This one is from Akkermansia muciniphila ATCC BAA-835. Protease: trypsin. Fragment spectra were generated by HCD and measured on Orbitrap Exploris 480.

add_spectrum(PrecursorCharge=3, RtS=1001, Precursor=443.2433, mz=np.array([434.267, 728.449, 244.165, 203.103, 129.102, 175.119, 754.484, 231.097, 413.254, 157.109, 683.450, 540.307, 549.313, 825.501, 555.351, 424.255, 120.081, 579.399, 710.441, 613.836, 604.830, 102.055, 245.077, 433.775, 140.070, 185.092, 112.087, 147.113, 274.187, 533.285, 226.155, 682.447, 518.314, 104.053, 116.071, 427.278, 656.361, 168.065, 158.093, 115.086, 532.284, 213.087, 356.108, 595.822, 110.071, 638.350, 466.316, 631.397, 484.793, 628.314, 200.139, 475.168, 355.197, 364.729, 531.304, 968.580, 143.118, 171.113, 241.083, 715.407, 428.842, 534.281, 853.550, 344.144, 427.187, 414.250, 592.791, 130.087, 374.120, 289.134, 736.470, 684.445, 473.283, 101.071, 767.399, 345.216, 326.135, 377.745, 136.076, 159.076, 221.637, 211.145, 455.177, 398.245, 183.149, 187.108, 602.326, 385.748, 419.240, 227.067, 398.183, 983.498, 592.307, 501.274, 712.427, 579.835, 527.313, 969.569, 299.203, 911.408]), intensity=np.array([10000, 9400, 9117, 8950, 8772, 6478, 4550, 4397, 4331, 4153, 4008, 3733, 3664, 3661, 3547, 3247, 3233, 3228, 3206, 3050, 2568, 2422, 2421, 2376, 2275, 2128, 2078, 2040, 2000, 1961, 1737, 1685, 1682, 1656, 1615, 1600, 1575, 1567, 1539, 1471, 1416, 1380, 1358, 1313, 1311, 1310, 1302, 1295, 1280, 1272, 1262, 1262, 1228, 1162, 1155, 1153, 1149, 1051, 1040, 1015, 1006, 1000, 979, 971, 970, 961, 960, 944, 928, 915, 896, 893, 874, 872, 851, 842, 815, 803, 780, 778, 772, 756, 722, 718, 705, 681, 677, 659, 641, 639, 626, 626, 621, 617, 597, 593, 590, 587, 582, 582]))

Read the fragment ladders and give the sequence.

The neutral mass is 1326.708 Da for the 3+ precursor at m/z 443.2433.

The y-ion series, read from the C-terminus, with a start of 19.018 (water plus a proton):
y1 147.113: +128.095 = K
y2 244.165: +97.052 = P
y3 345.216: +101.051 = T
y5 555.351: +210.135 = a gap that fits L/I + P (order open)
y6 683.450: +128.099 = K
y7 754.484: +71.034 = A
y8 853.550: +99.066 = V
y9 968.580: +115.030 = D
From: last y ion; to: whole peptide (MH+); difference: 359.14 = a gap of unknown composition

b ions in order from the N-terminus, measured from a proton (1.007):
b2 231.097: +230.090 = a gap that fits E + T, or M + V (order open)
b4 475.168: +244.071 = a gap that fits D + E, or M(+15.99) + P (order open)
b 983.498: +508.330 = a gap of unknown composition
Mass difference, last b ion to MH+ minus H2O: 326.21 = a gap of unknown composition

The complement of y 968.580 lies 129.05 from b 231.097: E

Result: [230.090 Da]EDVAK[210.135 Da]TPK, incomplete where a mass is shown.

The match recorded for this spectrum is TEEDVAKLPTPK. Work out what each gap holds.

230.090: TE, 230.090 by calculation
210.135: LP, 210.137 by calculation
Its calculated mass is 1326.703 Da, and the precursor gives 1326.708.

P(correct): 99%
Fragment matches:
102.06,imm(E)
129.10,y1-H2O
130.09,y1-NH3
147.11,y1
203.10,a2
213.09,b2-H2O
221.64,y4++
226.16,y2-H2O
231.10,b2
244.17,y2
326.14,internal EDV-H2O
344.14,internal EDV
345.22,y3
356.11,internal EED-H2O
374.12,internal EED
377.75,y7++
424.26,y4-H2O
427.28,y8++
475.17,b4
484.79,y9++
540.31,y10-H2O++
549.31,y10++
555.35,y5
604.83,y11-H2O++
613.84,y11++
683.45,y6
736.47,y7-H2O
754.48,y7
853.55,y8
968.58,y9
983.50,b9
Apparently also in the isolation window: RPIVLMR (2+), giving y1 175.12, b4 466.32, y4 518.31, b5 579.40, y5 631.40, b6 710.44, y6 728.45